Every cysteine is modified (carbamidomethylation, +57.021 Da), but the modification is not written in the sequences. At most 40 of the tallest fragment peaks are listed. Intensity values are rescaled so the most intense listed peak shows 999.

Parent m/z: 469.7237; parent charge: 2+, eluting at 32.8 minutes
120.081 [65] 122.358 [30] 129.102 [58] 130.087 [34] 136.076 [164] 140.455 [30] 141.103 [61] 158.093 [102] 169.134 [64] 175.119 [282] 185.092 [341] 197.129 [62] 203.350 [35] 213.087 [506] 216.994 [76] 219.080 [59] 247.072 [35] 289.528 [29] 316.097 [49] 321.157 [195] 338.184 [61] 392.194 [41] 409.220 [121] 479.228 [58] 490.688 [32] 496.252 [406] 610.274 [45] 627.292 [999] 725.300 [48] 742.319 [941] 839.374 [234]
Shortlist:
* VPDMSAYR	confident, 99%
Modified residues: none; Molecular formula: C40H63N11O13S; Error: +0.1 ppm; Share of listed intensity explained: 89%; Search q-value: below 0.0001; Protein: Leucine-responsive regulatory protein (lrp, B4EV89); Residues: 121-128; Measured neutral mass: 937.433 Da; Residues the ladder does not order: none
Interpreted peaks: 136.076 is immonium Y, 158.093 is y1-NH3, 169.134 is a2, 175.119 is y1, 185.092 is int(PD-CO), 197.129 is b2, 213.087 is int(PD), 219.080 is int(MS), 321.157 is y2-NH3, 338.184 is y2, 392.194 is y3-NH3, 409.220 is y3, 479.228 is y4-NH3, 496.252 is y4, 627.292 is y5, 725.300 is y6-NH3, 742.319 is y6, 839.374 is y7

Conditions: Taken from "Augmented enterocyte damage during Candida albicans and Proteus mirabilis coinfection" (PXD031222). The study covers Candida albicans and Proteus mirabilis HI4320. Conditions of this sample: strain: HI4320; medium: KBM cell culture medium; treatment: none (unconditioned medium); time: 5 h. The digesting enzyme was trypsin. Note that the instrument was Q Exactive HF.